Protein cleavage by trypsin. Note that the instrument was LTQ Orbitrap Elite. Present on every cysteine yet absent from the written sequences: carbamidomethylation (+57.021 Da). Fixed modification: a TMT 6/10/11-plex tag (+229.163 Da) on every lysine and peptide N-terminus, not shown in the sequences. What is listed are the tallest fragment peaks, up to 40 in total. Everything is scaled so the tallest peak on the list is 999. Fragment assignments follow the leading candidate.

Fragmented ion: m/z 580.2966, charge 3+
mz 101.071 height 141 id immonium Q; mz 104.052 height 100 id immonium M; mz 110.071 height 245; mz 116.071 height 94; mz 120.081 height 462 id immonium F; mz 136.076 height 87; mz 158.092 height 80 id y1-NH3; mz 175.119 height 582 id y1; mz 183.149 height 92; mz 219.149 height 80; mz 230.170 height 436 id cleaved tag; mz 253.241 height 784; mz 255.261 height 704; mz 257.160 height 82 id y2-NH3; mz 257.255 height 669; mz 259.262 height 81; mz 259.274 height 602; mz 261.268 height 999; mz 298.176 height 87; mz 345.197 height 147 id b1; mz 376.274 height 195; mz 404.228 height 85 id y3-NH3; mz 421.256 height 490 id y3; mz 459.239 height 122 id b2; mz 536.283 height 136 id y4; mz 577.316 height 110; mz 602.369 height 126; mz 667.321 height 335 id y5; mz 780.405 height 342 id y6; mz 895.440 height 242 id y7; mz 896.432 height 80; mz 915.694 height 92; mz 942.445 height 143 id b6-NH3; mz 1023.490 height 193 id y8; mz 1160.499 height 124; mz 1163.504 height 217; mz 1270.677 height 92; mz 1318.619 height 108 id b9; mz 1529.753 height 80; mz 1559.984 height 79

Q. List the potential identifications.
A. DNTRQDLMDFVR 0.99

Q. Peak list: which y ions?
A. y1, y3, y4, y5, y6, y7 and y8.

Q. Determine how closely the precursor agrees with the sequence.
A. The calculated m/z is 580.2963, so the error is +0.5 ppm.

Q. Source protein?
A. Uncharacterized protein (MGAL_10B011397, A0A8B6EQD2), residues 117 to 128 (not unique: other genes encoding it, 1).